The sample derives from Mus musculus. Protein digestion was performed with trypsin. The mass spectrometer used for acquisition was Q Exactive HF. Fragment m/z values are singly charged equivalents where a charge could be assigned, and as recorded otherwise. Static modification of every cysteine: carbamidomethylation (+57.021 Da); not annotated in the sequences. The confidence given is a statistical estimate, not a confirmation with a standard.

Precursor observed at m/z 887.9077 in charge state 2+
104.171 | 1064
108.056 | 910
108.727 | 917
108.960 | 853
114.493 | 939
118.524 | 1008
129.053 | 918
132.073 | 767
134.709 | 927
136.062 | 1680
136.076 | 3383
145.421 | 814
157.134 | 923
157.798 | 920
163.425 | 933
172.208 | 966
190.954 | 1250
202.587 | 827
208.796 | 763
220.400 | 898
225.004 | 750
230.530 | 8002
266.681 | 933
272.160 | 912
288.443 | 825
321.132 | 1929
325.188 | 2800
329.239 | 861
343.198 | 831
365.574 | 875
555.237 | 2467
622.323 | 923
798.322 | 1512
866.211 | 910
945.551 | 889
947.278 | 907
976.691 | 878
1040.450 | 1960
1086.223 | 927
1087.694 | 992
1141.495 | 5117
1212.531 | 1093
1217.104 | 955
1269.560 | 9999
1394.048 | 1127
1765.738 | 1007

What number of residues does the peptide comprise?
It contains 16 residues.

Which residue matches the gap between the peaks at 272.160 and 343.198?
The difference is 71.038, which corresponds to alanine (A), residue mass 71.037.

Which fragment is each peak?
y11 at 1269.560 | y9 at 1141.495 | immonium Y at 136.076 | b4-H2O at 325.188 | y4 at 555.237 | y8 at 1040.450 | y6 at 798.322 | y10 at 1212.531 | a2 at 157.134 | b3 at 272.160 | b4 at 343.198

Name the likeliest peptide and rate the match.
LASAYGATELQDYCGR
Confidence in the match: near certain